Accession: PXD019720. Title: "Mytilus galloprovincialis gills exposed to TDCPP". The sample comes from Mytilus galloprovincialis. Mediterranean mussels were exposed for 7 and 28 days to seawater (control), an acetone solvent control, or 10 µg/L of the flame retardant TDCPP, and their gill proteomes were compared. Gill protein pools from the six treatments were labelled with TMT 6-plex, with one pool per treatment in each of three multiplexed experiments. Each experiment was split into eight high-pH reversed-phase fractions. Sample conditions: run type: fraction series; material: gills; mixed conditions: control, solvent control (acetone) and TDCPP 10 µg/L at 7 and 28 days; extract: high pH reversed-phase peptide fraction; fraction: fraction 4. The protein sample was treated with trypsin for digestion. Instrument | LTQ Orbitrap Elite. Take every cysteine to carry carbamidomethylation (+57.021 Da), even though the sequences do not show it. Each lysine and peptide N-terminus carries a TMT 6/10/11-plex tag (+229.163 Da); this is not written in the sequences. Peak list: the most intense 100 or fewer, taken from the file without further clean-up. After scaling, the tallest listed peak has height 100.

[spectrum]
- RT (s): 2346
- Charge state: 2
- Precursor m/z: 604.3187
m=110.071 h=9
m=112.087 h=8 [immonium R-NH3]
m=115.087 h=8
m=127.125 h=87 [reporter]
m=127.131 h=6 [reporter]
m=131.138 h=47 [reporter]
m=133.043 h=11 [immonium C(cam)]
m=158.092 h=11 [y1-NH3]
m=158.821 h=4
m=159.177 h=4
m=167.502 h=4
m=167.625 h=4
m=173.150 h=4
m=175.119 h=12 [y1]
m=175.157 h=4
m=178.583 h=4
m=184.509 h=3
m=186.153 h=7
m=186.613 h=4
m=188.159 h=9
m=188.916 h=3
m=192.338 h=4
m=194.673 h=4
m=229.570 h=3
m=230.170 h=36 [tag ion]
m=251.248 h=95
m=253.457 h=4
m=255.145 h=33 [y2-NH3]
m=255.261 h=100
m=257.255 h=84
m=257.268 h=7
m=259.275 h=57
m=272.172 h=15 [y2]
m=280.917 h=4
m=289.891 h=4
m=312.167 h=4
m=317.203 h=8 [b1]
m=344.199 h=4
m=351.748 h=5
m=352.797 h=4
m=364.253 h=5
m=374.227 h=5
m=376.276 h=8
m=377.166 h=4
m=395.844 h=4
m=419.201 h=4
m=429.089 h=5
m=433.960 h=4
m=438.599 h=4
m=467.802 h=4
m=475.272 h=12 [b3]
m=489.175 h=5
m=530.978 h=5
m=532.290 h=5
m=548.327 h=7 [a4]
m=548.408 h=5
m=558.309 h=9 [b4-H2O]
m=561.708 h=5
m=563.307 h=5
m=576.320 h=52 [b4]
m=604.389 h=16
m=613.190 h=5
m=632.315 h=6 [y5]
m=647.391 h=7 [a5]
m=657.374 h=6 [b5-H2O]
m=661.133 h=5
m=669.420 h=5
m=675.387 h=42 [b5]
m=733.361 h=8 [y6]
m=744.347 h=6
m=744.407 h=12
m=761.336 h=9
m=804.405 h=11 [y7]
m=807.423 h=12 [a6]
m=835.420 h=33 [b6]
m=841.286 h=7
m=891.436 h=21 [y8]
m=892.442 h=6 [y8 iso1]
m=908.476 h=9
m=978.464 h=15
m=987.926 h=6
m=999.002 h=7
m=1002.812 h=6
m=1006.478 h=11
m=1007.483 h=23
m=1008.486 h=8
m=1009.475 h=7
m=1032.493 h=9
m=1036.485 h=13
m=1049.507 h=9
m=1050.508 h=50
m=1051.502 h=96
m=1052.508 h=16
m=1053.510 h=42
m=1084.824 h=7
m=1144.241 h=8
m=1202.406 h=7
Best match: SSATVCTPR (0.99)
Calculated mass: 1206.6230 Da
Mass error: -0.1 ppm
Explained intensity: 35%
Bond coverage: 8 of 8
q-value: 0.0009
Organism: Mytilus galloprovincialis
Measured neutral mass: 1206.623 Da
Order not shown by the fragments: none